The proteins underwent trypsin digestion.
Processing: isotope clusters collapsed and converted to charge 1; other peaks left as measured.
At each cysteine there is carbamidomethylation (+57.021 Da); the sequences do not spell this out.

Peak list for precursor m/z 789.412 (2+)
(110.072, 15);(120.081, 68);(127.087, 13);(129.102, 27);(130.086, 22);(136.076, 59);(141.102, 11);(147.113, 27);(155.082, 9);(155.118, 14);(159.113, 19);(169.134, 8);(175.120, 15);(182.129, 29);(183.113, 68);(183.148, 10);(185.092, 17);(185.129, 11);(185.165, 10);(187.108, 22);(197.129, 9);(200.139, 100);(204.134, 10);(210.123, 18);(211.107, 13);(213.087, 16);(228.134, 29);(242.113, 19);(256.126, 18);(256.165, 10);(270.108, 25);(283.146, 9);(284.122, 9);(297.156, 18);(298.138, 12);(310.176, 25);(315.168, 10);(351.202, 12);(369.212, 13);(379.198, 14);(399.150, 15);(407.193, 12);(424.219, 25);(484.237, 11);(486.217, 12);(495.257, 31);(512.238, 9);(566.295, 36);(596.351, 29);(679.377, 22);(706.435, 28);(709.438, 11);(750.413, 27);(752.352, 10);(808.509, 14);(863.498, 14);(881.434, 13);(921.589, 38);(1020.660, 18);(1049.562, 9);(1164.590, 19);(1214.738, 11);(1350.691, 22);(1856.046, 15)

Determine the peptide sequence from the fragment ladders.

Converting the precursor at m/z 789.412 (2+) to neutral mass gives 1576.809 Da.

y ions read from the C-terminal end; the starting point is water plus a proton (19.018):
y1 147.113: +128.095 = K
y2 310.176: +163.063 = Y
y3 424.219: +114.043 = N
y4 495.257: +71.038 = A
y5 566.295: +71.038 = A
y6 679.377: +113.082 = L/I
y7 750.413: +71.036 = A
y8 863.498: +113.085 = L/I
y ion 1049.562: +186.064 = maybe W, or A + D, or E + G; order not shown
y ion 1164.590: +115.028 = D
y ion 1350.691: +186.101 = maybe S + V; order not shown
From the final y ion to the whole peptide (MH+): 227.13 = maybe A + R, or L/I + N, or Q + V; order not shown

b series from the N-terminal end, starting value H+ (1.007):
b2 228.134: +227.127 = maybe A + R, or L/I + N, or Q + V; order not shown
b3 315.168: +87.034 = S

Between the cleavages of b 315.168 and y 1164.590, by the precursor mass: 99.07 = V

That gives <gap 227.127>SVD<gap 186.064>LALAANYK; these steps do not settle the rest. Each L may be isoleucine.

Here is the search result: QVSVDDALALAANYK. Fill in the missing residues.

227.127 Da is QV, whose residues add up to 227.127.
186.064 Da is DA, whose residues add up to 186.064.
The whole peptide comes to 1576.810 Da, against 1576.809 measured.

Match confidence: secure, 99%
Fragment ions: 200.139: a2, 136.076: Imm-Y, 566.295: y5, 495.257: y4, 228.134: b2, 750.413: y7, 129.102: y1-H2O, 147.113: y1, 424.219: y3, 310.176: y2, 187.108: internal-VS, 679.377: y6, 1350.691: y13, 130.086: y1-NH3, 1164.590: y11, 159.113: internal-VS-CO, 210.123: b2-H2O, 297.156: b3-H2O, 863.498: y8, 881.434: b9-H2O, 211.107: b2-NH3, 298.138: b3-NH3, 407.193: y3-NH3, 185.129: internal-AL, 256.165: internal-ALA, 315.168: b3, 1049.562: y10, 512.238: b5-NH3